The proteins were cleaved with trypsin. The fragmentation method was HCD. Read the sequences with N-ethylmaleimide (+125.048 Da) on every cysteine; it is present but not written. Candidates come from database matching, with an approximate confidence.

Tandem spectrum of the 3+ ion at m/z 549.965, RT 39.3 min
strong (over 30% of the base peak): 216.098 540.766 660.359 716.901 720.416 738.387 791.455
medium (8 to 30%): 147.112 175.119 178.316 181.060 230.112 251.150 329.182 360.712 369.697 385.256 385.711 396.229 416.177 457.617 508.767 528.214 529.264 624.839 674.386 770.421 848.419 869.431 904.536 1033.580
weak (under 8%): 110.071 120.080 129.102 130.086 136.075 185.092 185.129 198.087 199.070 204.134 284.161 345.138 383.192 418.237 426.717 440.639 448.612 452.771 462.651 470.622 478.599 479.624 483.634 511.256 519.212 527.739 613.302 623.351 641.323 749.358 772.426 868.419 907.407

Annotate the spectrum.
216.098 b2 | 720.416 y6 | 716.901 y13^2 | 660.359 y12^2 | 791.455 y7 | 624.839 y11^2 | 385.256 y3 | 904.536 y8 | 360.712 y6^2 | 1033.580 y9 | 329.182 b3 | 175.119 y1 | 416.177 internal-ASQE | 396.229 y7^2 | 345.138 internal-SQE | 185.129 internal-IA | 110.071 H immonium | 452.771 y8^2 | 198.087 b2-18 | 199.070 b2-17 | 383.192 b4-17

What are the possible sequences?
1) SQIASQELAPTHPIR (0.99)

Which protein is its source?
14-3-3 domain-containing protein (AAT19DRAFT_16068, A0A2T0A5M7, Rhodotorula toruloides), residues 184 to 198; it is shared, with other genes numbering 3.

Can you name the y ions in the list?
y1, y3, y6, y7, y8, y9, y11, y12 and y13.